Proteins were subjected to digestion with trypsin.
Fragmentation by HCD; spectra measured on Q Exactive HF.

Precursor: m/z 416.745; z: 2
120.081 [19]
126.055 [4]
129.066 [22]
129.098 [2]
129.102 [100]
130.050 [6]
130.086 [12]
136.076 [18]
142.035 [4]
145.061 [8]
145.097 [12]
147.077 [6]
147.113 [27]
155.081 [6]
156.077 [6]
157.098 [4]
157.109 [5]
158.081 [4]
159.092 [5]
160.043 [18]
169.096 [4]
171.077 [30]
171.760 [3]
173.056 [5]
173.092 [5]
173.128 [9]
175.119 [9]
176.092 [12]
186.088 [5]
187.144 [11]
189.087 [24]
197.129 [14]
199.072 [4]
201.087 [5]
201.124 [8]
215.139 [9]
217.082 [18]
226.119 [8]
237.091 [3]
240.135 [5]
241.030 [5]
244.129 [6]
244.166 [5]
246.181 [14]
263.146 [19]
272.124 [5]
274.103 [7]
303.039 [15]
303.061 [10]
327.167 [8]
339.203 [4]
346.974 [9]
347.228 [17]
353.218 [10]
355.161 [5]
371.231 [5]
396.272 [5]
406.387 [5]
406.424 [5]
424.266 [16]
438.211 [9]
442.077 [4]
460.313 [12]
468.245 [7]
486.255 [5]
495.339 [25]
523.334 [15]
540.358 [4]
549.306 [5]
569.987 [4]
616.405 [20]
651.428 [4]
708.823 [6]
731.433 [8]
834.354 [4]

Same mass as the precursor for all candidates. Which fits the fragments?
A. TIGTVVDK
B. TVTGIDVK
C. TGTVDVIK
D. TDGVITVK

TDGVITVK (D).

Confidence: near certain
Peak labels: 147.113 (y1+) | 246.181 (y2+) | 347.228 (y3+) | 460.313 (y4+) | 616.405 (y6+) | 731.433 (y7+) | 217.082 (b2+) | 274.103 (b3+) | 486.255 (b5+) | 129.102 (y1-H2O+) | 130.086 (y1-NH3+) | 199.072 (b2-H2O+) | 355.161 (b4-H2O+) | 468.245 (b5-H2O+) | 189.087 (a2+) | 272.124 (int(DGV)) | 371.231 (int(GVIT))